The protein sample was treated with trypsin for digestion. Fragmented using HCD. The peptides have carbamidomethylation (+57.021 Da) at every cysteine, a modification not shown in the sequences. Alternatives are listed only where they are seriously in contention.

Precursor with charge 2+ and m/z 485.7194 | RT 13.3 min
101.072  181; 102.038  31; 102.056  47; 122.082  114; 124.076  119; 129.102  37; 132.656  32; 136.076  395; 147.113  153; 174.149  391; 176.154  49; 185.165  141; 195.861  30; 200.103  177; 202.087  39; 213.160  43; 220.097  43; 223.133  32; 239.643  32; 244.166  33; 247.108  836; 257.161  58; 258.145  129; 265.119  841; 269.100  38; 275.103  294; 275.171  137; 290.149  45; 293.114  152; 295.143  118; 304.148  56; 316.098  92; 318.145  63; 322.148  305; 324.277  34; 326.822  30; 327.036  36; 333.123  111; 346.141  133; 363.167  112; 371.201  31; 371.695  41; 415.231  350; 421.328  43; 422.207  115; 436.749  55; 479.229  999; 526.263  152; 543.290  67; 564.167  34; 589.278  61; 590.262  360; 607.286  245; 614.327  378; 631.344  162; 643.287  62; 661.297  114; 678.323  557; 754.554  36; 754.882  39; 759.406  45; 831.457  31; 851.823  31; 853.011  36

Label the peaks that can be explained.
- 147.11: y1 +K
- 275.17: y2 +Q
- 422.21: y3 +M[Oxidation]
- 479.23: y4 +G
- 607.29: y5 +Q
- 304.15: y5²⁺
- 678.32: y6 +A
- 293.11: b2 +EY
- 129.10: y1-H2O
- 257.16: y2-H2O
- 258.15: y2-NH3
- 415.23: y4-CH4SO
- 543.29: y5-CH4SO
- 590.26: y5-NH3
- 614.33: y6-CH4SO
- 661.30: y6-NH3
- 275.10: b2-H2O
- 346.14: b3-H2O
- 102.06: a1
- 265.12: a2
- 200.10: AQ internal
- 333.12: QGM[Oxidation] internal
- 363.17: YAQ internal
- 101.07: imm Q
- 136.08: imm Y

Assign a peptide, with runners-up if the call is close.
{"EYAQGM[Oxidation]QK": "99%"}

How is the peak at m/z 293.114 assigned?
Peak at m/z 293.114, assigned b2: the first 2 residues (EY), charge 1+.